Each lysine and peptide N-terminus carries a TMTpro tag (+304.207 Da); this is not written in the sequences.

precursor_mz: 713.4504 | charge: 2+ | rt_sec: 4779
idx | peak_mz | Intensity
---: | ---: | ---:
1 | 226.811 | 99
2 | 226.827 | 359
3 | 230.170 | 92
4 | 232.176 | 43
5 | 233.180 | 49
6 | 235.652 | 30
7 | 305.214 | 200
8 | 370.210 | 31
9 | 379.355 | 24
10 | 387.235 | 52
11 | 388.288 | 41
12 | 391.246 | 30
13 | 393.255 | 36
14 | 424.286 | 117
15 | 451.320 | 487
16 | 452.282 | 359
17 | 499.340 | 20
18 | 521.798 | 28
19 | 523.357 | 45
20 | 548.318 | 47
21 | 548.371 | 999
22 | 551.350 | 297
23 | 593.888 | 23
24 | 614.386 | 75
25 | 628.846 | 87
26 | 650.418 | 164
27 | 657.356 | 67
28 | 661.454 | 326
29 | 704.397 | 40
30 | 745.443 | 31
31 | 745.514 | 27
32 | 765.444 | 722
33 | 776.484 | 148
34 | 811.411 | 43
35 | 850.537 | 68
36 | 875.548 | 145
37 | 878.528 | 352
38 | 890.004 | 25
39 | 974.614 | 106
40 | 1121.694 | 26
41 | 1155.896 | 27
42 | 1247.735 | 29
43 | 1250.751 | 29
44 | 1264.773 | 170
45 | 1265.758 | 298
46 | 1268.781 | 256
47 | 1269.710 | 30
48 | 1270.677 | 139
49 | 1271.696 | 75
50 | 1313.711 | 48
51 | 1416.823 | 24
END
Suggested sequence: FVVDLPK
P(correct): 99%
Monoisotopic mass: 1424.8888 Da
Backbone bonds with an ion: 6 of 6
Protein: Small ribosomal subunit protein uS2 (rpsB, Q6MGY6)
Position in protein: 162-168
Organism: Bdellovibrio bacteriovorus
Explained peaks: {"305.214": "cleaved tag", "424.286": "a1", "451.320": "y1", "452.282": "b1", "523.357": "a2", "548.371": "y2", "551.350": "b2", "650.418": "b3", "661.454": "y3", "765.444": "b4", "776.484": "y4", "850.537": "a5", "875.548": "y5", "878.528": "b5", "974.614": "y6"}

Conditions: Digested with trypsin. For these measurements the instrument was Orbitrap Fusion Lumos.